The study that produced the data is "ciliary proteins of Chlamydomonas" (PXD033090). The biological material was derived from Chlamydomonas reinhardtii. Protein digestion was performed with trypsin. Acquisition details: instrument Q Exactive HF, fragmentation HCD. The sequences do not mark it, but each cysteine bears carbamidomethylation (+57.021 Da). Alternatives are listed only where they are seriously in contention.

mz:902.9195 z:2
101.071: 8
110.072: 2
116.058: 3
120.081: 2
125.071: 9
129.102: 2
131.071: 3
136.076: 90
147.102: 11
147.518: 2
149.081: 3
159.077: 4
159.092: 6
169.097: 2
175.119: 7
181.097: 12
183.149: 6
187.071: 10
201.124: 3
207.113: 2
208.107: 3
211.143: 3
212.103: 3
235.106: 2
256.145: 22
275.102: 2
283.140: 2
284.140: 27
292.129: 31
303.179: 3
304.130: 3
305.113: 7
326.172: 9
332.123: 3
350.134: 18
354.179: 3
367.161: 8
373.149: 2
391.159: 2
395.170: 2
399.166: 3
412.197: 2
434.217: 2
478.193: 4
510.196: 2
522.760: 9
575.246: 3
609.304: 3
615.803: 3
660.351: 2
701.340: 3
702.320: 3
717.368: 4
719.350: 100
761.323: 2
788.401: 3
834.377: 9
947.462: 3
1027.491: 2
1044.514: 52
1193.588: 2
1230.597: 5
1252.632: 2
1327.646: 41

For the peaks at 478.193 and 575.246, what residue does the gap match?
The gap amounts to 97.053; the matching residue is proline (P) at residue mass 97.053.

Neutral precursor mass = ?
M = (m/z − 1.00728) × 2 = 1803.824 Da.

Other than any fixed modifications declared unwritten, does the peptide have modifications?
Nope.

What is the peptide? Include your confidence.
DAYQPWPIDPSTMQR, confident

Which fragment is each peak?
{"imm. Q": 101.07, "imm. Y": 136.08, "a2": 159.08, "imm. W": 159.09, "y1": 175.12, "PI-28 internal": 183.15, "b2": 187.07, "AY-28 internal": 207.11, "PI internal": 211.14, "AY internal": 235.11, "PW-28 internal": 256.15, "PW internal": 284.14, "YQ internal": 292.13, "y2": 303.18, "PID internal": 326.17, "b3-18": 332.12, "b3": 350.13, "QPW internal": 412.20, "y3": 434.22, "b4": 478.19, "y9^2": 522.76, "b5": 575.25, "PWPID internal": 609.30, "y10^2": 615.80, "y6-18": 701.34, "y6-17": 702.32, "y6": 719.35, "b6": 761.32, "y7": 834.38, "y8": 947.46, "y9-17": 1027.49, "y9": 1044.51, "y10": 1230.60, "y11": 1327.65}

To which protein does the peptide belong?
Uncharacterized protein (CHLRE_14g613550v5, A0A2K3CXE3), residues 239 to 253.

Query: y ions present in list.
y1, y2, y3, y6, y7, y8, y9, y10 and y11.